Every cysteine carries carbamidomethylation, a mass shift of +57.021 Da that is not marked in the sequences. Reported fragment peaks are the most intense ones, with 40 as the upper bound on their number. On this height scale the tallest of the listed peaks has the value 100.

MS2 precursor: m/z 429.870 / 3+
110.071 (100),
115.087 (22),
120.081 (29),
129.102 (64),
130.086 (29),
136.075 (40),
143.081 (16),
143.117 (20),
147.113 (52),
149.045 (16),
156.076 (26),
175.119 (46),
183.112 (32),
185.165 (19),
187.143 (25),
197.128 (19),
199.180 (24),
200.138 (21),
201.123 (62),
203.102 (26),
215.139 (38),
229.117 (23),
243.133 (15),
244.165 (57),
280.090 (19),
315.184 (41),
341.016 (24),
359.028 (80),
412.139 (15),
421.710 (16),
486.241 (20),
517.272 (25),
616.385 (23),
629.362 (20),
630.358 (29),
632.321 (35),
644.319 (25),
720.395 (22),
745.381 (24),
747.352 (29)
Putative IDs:
  HCNM[Oxidation]VLENVR (very strong, 98%)
Measured neutral mass: 1286.588 Da
Order taken from the database: H1-N3, E7-V9
Identified fragments:
110.071  immonium H
175.119  y1
630.358  y5
517.272  y4
280.090  b4^2
412.139  b3

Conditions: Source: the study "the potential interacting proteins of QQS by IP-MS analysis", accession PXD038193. Sample organism: Arabidopsis thaliana. Protein cleavage by trypsin. Setup: LTQ, HCD.